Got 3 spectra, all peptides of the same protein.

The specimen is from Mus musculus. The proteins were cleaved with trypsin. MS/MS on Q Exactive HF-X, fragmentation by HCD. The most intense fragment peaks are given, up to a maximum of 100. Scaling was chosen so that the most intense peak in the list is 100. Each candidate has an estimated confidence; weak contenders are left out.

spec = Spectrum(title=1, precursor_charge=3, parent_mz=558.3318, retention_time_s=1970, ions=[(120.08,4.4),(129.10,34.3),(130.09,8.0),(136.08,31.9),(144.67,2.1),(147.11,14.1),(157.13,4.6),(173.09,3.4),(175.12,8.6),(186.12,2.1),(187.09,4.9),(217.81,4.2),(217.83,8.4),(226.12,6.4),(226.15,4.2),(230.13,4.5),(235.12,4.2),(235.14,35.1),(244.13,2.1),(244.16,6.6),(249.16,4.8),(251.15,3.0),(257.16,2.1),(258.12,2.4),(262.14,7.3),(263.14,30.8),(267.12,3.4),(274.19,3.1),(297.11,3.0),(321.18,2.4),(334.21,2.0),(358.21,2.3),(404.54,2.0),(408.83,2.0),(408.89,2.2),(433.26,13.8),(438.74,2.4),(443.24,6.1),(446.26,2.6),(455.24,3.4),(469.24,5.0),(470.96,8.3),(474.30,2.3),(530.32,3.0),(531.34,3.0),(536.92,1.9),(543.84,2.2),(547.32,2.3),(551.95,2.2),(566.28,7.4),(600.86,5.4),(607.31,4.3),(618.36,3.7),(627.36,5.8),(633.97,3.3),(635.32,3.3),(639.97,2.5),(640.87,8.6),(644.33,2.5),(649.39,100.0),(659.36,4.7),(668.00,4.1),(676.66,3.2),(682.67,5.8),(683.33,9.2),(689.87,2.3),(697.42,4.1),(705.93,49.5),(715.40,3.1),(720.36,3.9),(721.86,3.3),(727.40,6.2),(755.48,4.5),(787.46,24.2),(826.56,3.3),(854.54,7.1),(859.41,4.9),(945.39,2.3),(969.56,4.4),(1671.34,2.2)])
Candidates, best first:
- VYLPNKQRTVVTVR	99%
Fragment assignments: 136.08 immonium Y, 175.12 y1, 235.14 a2, 257.16 y2-NH3, 263.14 b2, 274.19 y2, 358.21 b6 2+, 433.26 y11 3+, 470.96 y12 3+, 474.30 y4, 543.84 y9 2+, 600.86 y10 2+, 640.87 b11-H2O 2+, 649.39 y11 2+, 697.42 y12-NH3 2+, 705.93 y12 2+, 715.40 b6, 787.46 y13 2+

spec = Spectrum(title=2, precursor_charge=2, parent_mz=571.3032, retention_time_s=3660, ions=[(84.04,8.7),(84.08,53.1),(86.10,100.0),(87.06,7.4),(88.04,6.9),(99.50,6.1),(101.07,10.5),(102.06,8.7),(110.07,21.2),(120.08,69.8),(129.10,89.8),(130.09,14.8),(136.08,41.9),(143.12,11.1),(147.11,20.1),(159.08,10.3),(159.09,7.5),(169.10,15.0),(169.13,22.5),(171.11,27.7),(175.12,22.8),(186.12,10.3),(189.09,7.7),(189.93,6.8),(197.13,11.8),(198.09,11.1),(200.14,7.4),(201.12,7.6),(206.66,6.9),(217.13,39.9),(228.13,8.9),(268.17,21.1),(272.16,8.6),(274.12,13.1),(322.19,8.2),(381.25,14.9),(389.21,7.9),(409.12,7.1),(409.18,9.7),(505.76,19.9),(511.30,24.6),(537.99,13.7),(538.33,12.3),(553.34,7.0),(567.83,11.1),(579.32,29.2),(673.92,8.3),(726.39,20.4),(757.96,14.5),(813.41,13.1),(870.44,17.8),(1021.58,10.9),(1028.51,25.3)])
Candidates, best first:
- IGTGSFGTVFR	99%
Fragment assignments: 86.10 immonium L/I, 120.08 immonium F, 143.12 a2, 171.11 b2, 175.12 y1, 272.16 b3, 322.19 y2, 505.76 y10-H2O 2+, 579.32 y5, 726.39 y6, 870.44 y8, 1028.51 y10

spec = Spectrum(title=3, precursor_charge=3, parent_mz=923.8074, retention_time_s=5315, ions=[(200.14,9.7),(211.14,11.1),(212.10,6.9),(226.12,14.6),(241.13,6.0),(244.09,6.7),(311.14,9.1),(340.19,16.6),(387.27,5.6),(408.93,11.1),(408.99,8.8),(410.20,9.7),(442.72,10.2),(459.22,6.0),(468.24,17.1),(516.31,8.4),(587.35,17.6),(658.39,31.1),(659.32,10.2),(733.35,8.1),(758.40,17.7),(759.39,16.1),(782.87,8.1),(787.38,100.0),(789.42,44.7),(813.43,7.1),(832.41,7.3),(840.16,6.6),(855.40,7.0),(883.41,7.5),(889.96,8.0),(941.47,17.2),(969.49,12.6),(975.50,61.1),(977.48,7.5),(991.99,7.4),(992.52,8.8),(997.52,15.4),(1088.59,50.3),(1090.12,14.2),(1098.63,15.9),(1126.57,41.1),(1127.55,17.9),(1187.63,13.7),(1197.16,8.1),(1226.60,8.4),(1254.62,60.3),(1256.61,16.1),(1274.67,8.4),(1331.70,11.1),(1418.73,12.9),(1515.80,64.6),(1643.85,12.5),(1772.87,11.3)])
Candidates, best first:
- TRWSGAQPLEQPSGSVLWMAAEVIR	99%
Fragment assignments: 211.14 internal PL, 226.12 internal QP, 241.13 b2-NH3, 340.19 internal PLE, 387.27 y3, 442.72 b8 2+, 468.24 internal QPLE, 516.31 y4, 587.35 y5, 658.39 y6, 659.32 b6, 758.40 y14 2+, 782.87 b15-H2O 2+, 787.38 b7, 789.42 y7, 813.43 y15-H2O 2+, 832.41 b16-H2O 2+, 975.50 y8, 997.52 b9, 1088.59 y9, 1126.57 b10, 1127.55 b21 2+, 1254.62 b11, 1274.67 y11, 1331.70 y12, 1418.73 y13, 1515.80 y14, 1643.85 y15, 1772.87 y16

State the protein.
Serine/threonine-protein kinase A-Raf (Araf, P04627).

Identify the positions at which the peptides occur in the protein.
VYLPNKQRTVVTVR (23-36), IGTGSFGTVFR (314-324), TRWSGAQPLEQPSGSVLWMAAEVIR (453-477).

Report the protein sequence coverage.
They cover 50 of 604 residues (8%).